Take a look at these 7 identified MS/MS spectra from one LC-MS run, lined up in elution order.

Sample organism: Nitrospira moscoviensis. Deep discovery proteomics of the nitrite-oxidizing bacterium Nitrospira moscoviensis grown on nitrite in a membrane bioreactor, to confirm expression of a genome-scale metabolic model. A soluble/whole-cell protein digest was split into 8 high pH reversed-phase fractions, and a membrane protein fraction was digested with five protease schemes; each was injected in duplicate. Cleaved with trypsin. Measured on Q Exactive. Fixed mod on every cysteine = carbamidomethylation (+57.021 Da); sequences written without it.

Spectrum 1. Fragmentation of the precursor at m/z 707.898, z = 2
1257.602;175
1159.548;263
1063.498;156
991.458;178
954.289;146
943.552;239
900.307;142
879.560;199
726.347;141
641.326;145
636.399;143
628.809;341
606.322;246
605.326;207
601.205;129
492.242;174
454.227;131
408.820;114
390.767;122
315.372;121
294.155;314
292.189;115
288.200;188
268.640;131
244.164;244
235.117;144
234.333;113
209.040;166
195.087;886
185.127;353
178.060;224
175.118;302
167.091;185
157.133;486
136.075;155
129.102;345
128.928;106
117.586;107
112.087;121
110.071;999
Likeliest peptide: ALTGEPLKITM(+15.99)PK (confidence 90%)
Fragment matches:
1257.602;175 = unassigned
1159.548;263 = unassigned
1063.498;156 = unassigned
991.458;178 = unassigned
954.289;146 = unassigned
943.552;239 = y8
900.307;142 = unassigned
879.560;199 = y8-CH4SO
726.347;141 = unassigned
641.326;145 = unassigned
636.399;143 = unassigned
628.809;341 = unassigned
606.322;246 = unassigned
605.326;207 = y5
601.205;129 = unassigned
492.242;174 = y4
454.227;131 = b5-H2O
408.820;114 = unassigned
390.767;122 = unassigned
315.372;121 = unassigned
294.155;314 = unassigned
292.189;115 = unassigned
288.200;188 = unassigned
268.640;131 = unassigned
244.164;244 = y2
235.117;144 = unassigned
234.333;113 = unassigned
209.040;166 = unassigned
195.087;886 = unassigned
185.127;353 = b2
178.060;224 = unassigned
175.118;302 = unassigned
167.091;185 = unassigned
157.133;486 = a2
136.075;155 = unassigned
129.102;345 = y1-H2O
128.928;106 = unassigned
117.586;107 = unassigned
112.087;121 = unassigned
110.071;999 = unassigned

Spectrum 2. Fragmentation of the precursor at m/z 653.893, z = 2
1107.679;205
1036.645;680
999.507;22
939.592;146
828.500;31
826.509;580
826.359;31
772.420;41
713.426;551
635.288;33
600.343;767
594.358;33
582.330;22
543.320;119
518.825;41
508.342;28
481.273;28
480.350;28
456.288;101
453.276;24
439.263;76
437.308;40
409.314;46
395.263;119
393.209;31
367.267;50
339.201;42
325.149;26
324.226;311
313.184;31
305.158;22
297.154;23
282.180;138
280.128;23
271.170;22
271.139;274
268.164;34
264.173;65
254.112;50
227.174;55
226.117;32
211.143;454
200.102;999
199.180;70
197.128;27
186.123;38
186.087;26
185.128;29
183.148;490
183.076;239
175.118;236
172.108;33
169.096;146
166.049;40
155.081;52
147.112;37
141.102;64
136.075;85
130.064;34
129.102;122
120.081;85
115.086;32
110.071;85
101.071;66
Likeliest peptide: AQAPILLGSPALR (confidence 99%)
Fragment matches:
1107.679;205 = y11
1036.645;680 = y10
999.507;22 = unassigned
939.592;146 = y9
828.500;31 = unassigned
826.509;580 = y8
826.359;31 = unassigned
772.420;41 = unassigned
713.426;551 = y7
635.288;33 = unassigned
600.343;767 = y6
594.358;33 = b6
582.330;22 = y6-H2O
543.320;119 = y5
518.825;41 = y10++
508.342;28 = unassigned
481.273;28 = b5
480.350;28 = unassigned
456.288;101 = y4
453.276;24 = a5
439.263;76 = y4-NH3
437.308;40 = int PILL
409.314;46 = unassigned
395.263;119 = int APIL
393.209;31 = unassigned
367.267;50 = unassigned
339.201;42 = unassigned
325.149;26 = unassigned
324.226;311 = int PIL
313.184;31 = unassigned
305.158;22 = unassigned
297.154;23 = int QAP
282.180;138 = int API
280.128;23 = unassigned
271.170;22 = unassigned
271.139;274 = b3
268.164;34 = unassigned
264.173;65 = unassigned
254.112;50 = b3-NH3
227.174;55 = int IL
226.117;32 = unassigned
211.143;454 = int PI
200.102;999 = b2
199.180;70 = int IL-CO
197.128;27 = unassigned
186.123;38 = unassigned
186.087;26 = unassigned
185.128;29 = int AL
183.148;490 = int PI-CO
183.076;239 = b2-NH3
175.118;236 = y1
172.108;33 = a2
169.096;146 = int AP
166.049;40 = unassigned
155.081;52 = unassigned
147.112;37 = unassigned
141.102;64 = int AP-CO
136.075;85 = unassigned
130.064;34 = unassigned
129.102;122 = unassigned
120.081;85 = unassigned
115.086;32 = unassigned
110.071;85 = unassigned
101.071;66 = immonium Q

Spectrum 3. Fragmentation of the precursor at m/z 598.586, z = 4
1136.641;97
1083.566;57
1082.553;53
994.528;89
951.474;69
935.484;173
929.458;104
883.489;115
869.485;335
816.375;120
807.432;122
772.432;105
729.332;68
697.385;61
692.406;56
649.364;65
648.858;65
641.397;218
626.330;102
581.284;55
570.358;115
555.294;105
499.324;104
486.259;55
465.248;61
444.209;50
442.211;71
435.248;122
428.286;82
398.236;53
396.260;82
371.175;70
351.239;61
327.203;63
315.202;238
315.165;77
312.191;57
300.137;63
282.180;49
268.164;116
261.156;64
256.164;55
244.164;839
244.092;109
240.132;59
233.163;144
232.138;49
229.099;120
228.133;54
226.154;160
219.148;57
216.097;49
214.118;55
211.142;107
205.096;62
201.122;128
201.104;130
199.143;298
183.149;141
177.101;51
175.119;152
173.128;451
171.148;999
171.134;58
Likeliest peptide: VVSLNEKEDIKGPLPMAAALAPK (confidence 90%)
Fragment matches:
1136.641;97 = y12
1083.566;57 = unassigned
1082.553;53 = unassigned
994.528;89 = unassigned
951.474;69 = unassigned
935.484;173 = unassigned
929.458;104 = unassigned
883.489;115 = unassigned
869.485;335 = y9
816.375;120 = unassigned
807.432;122 = unassigned
772.432;105 = y8
729.332;68 = unassigned
697.385;61 = unassigned
692.406;56 = unassigned
649.364;65 = unassigned
648.858;65 = unassigned
641.397;218 = y7
626.330;102 = unassigned
581.284;55 = unassigned
570.358;115 = y6
555.294;105 = b10-H2O++
499.324;104 = y5
486.259;55 = unassigned
465.248;61 = unassigned
444.209;50 = int SLNE
442.211;71 = int PMAAA
435.248;122 = y9++
428.286;82 = y4
398.236;53 = unassigned
396.260;82 = int IKGP
371.175;70 = int PMAA
351.239;61 = unassigned
327.203;63 = int AAAL
315.202;238 = y3
315.165;77 = int SLN
312.191;57 = unassigned
300.137;63 = int PMA
282.180;49 = int LAP
268.164;116 = b3-H2O
261.156;64 = unassigned
256.164;55 = int AAL
244.164;839 = y2
244.092;109 = int NE
240.132;59 = unassigned
233.163;144 = unassigned
232.138;49 = unassigned
229.099;120 = int PM
228.133;54 = int LN
226.154;160 = y2-H2O
219.148;57 = unassigned
216.097;49 = int NE-CO
214.118;55 = int AAA
211.142;107 = int PL
205.096;62 = unassigned
201.122;128 = int SL
201.104;130 = int PM-CO
199.143;298 = b2
183.149;141 = int PL-CO
177.101;51 = unassigned
175.119;152 = unassigned
173.128;451 = int SL-CO
171.148;999 = a2
171.134;58 = unassigned

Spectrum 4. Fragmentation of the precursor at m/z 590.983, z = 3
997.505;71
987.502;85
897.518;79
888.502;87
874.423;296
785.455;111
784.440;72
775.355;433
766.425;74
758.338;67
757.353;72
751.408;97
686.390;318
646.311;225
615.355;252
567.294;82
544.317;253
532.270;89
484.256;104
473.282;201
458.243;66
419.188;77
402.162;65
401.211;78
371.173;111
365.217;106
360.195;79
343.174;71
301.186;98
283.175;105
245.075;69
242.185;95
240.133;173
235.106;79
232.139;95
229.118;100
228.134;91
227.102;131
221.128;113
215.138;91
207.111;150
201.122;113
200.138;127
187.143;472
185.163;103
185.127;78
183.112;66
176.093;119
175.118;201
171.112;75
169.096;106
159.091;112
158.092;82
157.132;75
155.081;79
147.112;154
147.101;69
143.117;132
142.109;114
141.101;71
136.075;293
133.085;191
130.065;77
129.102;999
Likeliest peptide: AKPAAMLTLVENLRED (confidence 90%)
Fragment matches:
997.505;71 = unassigned
987.502;85 = y8
897.518;79 = b9
888.502;87 = unassigned
874.423;296 = y7
785.455;111 = unassigned
784.440;72 = b8
775.355;433 = y6
766.425;74 = b8-H2O
758.338;67 = unassigned
757.353;72 = unassigned
751.408;97 = unassigned
686.390;318 = unassigned
646.311;225 = y5
615.355;252 = unassigned
567.294;82 = unassigned
544.317;253 = unassigned
532.270;89 = y4
484.256;104 = int PAAML
473.282;201 = unassigned
458.243;66 = unassigned
419.188;77 = y3
402.162;65 = y3-NH3
401.211;78 = unassigned
371.173;111 = int PAAM
365.217;106 = unassigned
360.195;79 = unassigned
343.174;71 = unassigned
301.186;98 = unassigned
283.175;105 = unassigned
245.075;69 = y2-H2O
242.185;95 = unassigned
240.133;173 = int PAA
235.106;79 = unassigned
232.139;95 = unassigned
229.118;100 = unassigned
228.134;91 = unassigned
227.102;131 = unassigned
221.128;113 = unassigned
215.138;91 = unassigned
207.111;150 = unassigned
201.122;113 = unassigned
200.138;127 = b2
187.143;472 = unassigned
185.163;103 = unassigned
185.127;78 = unassigned
183.112;66 = b2-NH3
176.093;119 = unassigned
175.118;201 = unassigned
171.112;75 = unassigned
169.096;106 = unassigned
159.091;112 = unassigned
158.092;82 = unassigned
157.132;75 = unassigned
155.081;79 = unassigned
147.112;154 = unassigned
147.101;69 = unassigned
143.117;132 = unassigned
142.109;114 = unassigned
141.101;71 = unassigned
136.075;293 = unassigned
133.085;191 = unassigned
130.065;77 = unassigned
129.102;999 = unassigned
Probable second peptide in the scan: LGGMVTANDEVAAALQGR/3 at m/z 591.63, with b2 171.11, y1 175.12, b3 228.13, y2 232.14, y3 360.20, b5 458.24, y4 473.28, y5 544.32, y6 615.36, y7 686.39, y8 785.46

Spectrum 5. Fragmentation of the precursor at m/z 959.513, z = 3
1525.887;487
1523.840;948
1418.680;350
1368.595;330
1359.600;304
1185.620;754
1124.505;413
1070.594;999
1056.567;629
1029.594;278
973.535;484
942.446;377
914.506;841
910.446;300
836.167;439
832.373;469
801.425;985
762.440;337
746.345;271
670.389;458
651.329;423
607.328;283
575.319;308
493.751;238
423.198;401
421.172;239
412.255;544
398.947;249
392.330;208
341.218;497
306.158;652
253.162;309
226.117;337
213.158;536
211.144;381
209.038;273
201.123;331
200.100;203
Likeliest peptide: LVQAYEQVHIGDPLKDGVLMGPLIDR (confidence 90%)
Fragment matches:
1525.887;487 = unassigned
1523.840;948 = y14
1418.680;350 = unassigned
1368.595;330 = unassigned
1359.600;304 = unassigned
1185.620;754 = y11
1124.505;413 = unassigned
1070.594;999 = y10
1056.567;629 = unassigned
1029.594;278 = unassigned
973.535;484 = y18++
942.446;377 = unassigned
914.506;841 = y8
910.446;300 = unassigned
836.167;439 = unassigned
832.373;469 = unassigned
801.425;985 = y7
762.440;337 = y14++
746.345;271 = unassigned
670.389;458 = y6
651.329;423 = unassigned
607.328;283 = unassigned
575.319;308 = b5
493.751;238 = unassigned
423.198;401 = int HIGD
421.172;239 = int YEQ
412.255;544 = b4
398.947;249 = unassigned
392.330;208 = unassigned
341.218;497 = b3
306.158;652 = unassigned
253.162;309 = unassigned
226.117;337 = unassigned
213.158;536 = b2
211.144;381 = int PL
209.038;273 = unassigned
201.123;331 = unassigned
200.100;203 = unassigned

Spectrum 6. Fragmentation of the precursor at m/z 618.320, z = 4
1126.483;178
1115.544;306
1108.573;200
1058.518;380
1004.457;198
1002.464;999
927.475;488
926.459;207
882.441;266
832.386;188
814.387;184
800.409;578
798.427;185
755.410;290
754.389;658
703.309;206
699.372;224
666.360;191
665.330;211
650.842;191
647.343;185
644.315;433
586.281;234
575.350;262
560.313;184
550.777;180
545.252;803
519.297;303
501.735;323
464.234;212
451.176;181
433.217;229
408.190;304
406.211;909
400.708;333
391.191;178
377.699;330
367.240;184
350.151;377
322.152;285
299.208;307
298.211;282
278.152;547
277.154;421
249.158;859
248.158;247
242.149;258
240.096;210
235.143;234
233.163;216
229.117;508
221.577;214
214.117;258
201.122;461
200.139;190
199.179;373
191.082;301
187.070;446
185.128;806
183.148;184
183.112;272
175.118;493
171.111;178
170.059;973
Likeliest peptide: LDLKAEQEMLALLSDGVVHCTK (confidence 99%)
Fragment matches:
1126.483;178 = unassigned
1115.544;306 = y10
1108.573;200 = unassigned
1058.518;380 = b9
1004.457;198 = unassigned
1002.464;999 = y9
927.475;488 = b8
926.459;207 = unassigned
882.441;266 = unassigned
832.386;188 = unassigned
814.387;184 = unassigned
800.409;578 = y7
798.427;185 = b7
755.410;290 = unassigned
754.389;658 = unassigned
703.309;206 = unassigned
699.372;224 = unassigned
666.360;191 = unassigned
665.330;211 = unassigned
650.842;191 = unassigned
647.343;185 = unassigned
644.315;433 = y5
586.281;234 = unassigned
575.350;262 = unassigned
560.313;184 = unassigned
550.777;180 = unassigned
545.252;803 = y4
519.297;303 = unassigned
501.735;323 = y9++
464.234;212 = b8++
451.176;181 = unassigned
433.217;229 = unassigned
408.190;304 = y3
406.211;909 = unassigned
400.708;333 = y7++
391.191;178 = unassigned
377.699;330 = unassigned
367.240;184 = unassigned
350.151;377 = unassigned
322.152;285 = unassigned
299.208;307 = unassigned
298.211;282 = int LAL
278.152;547 = unassigned
277.154;421 = unassigned
249.158;859 = unassigned
248.158;247 = y2
242.149;258 = unassigned
240.096;210 = unassigned
235.143;234 = unassigned
233.163;216 = unassigned
229.117;508 = b2
221.577;214 = unassigned
214.117;258 = unassigned
201.122;461 = a2
200.139;190 = unassigned
199.179;373 = unassigned
191.082;301 = unassigned
187.070;446 = unassigned
185.128;806 = unassigned
183.148;184 = unassigned
183.112;272 = unassigned
175.118;493 = unassigned
171.111;178 = unassigned
170.059;973 = unassigned

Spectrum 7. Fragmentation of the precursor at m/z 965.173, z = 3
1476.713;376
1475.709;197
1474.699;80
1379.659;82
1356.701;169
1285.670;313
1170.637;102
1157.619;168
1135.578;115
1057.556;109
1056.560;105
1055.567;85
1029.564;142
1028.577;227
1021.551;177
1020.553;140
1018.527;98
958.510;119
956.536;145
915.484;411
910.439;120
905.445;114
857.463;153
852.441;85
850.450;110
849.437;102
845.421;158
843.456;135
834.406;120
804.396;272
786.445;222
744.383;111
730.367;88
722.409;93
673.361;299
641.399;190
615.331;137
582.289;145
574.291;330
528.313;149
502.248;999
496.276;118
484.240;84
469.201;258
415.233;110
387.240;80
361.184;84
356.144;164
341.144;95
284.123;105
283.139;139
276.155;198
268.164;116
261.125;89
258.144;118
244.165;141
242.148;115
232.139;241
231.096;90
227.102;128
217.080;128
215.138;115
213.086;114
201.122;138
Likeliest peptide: TDVPGLFLLPANADLAGAEIELVNVEGR (confidence 99%)
Fragment matches:
1476.713;376 = unassigned
1475.709;197 = unassigned
1474.699;80 = unassigned
1379.659;82 = unassigned
1356.701;169 = y13
1285.670;313 = y12
1170.637;102 = unassigned
1157.619;168 = y10
1135.578;115 = unassigned
1057.556;109 = unassigned
1056.560;105 = unassigned
1055.567;85 = unassigned
1029.564;142 = unassigned
1028.577;227 = y9
1021.551;177 = unassigned
1020.553;140 = unassigned
1018.527;98 = unassigned
958.510;119 = unassigned
956.536;145 = b9
915.484;411 = y8
910.439;120 = unassigned
905.445;114 = unassigned
857.463;153 = unassigned
852.441;85 = unassigned
850.450;110 = unassigned
849.437;102 = unassigned
845.421;158 = unassigned
843.456;135 = b8
834.406;120 = unassigned
804.396;272 = unassigned
786.445;222 = y7
744.383;111 = unassigned
730.367;88 = b7
722.409;93 = unassigned
673.361;299 = y6
641.399;190 = int PGLFLL
615.331;137 = unassigned
582.289;145 = int PANADL
574.291;330 = y5
528.313;149 = int PGLFL
502.248;999 = unassigned
496.276;118 = unassigned
484.240;84 = unassigned
469.201;258 = int PANAD
415.233;110 = int PGLF
387.240;80 = unassigned
361.184;84 = y3
356.144;164 = unassigned
341.144;95 = unassigned
284.123;105 = unassigned
283.139;139 = int PAN
276.155;198 = unassigned
268.164;116 = int PGL
261.125;89 = unassigned
258.144;118 = unassigned
244.165;141 = unassigned
242.148;115 = int LAG
232.139;241 = y2
231.096;90 = unassigned
227.102;128 = unassigned
217.080;128 = b2
215.138;115 = unassigned
213.086;114 = unassigned
201.122;138 = unassigned